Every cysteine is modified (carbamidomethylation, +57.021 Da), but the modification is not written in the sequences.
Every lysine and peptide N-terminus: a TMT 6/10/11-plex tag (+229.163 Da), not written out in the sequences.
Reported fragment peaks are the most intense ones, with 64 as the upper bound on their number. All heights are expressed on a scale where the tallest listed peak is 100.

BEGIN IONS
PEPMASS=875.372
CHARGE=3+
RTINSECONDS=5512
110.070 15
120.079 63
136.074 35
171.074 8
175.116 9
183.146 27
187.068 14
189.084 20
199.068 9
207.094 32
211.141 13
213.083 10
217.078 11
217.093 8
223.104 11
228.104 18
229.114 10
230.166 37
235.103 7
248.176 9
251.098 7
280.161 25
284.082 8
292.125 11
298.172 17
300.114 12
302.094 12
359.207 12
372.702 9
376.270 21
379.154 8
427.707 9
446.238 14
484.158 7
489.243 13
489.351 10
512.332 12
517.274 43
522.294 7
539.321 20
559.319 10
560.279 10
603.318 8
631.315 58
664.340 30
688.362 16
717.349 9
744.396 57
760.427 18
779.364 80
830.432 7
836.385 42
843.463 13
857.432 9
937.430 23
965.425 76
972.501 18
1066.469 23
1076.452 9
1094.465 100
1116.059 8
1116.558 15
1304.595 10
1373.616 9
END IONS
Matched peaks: 120.079: immonium F, 136.074: immonium Y, 183.146: internal PL-CO, 187.068: internal GE, 189.084: y2-H2O, 199.068: internal SE-H2O, 207.094: y2, 211.141: internal PL, 217.078: internal SE, 217.093: internal FS-H2O, 223.104: internal SY-CO, 230.166: intact tag, 235.103: internal FS, 251.098: internal SY, 280.161: internal PLS-H2O, 284.082: internal DGE-H2O, 292.125: internal YQ, 298.172: internal PLS, 302.094: internal DGE, 359.207: b1, 379.154: internal SYQ, 446.238: b2, 517.274: b3, 664.340: b4, 779.364: b5, 836.385: b6, 937.430: a7, 965.425: b7, 1066.469: a8, 1076.452: b8-H2O, 1094.465: b8, 1304.595: b10, 1373.616: b11-H2O
Putative peptide: ESAFDGEEPLSYQAEGDFSETS
Conf.: probable
Other contenders: none
Modifications: only the fixed ones | Elemental formula: C110[13C]4H163N24[15N]O46 | Theoretical neutral mass: 2623.1289 Da | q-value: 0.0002 | Protein match: Vesicular glutamate transporter 3 (Slc17a8, Q8BFU8) | Organism: Mus musculus | Neutral mass: 2623.094 Da | Order not shown by the fragments: P9-L10, S11-E20, T21-S22

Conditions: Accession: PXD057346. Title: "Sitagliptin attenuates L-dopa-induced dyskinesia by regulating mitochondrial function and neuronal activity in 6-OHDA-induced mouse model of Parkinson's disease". In terms of species, the sample is from Mus musculus. Proteins were subjected to digestion with trypsin. Spectra were recorded on Orbitrap Exploris 240 using HCD fragmentation.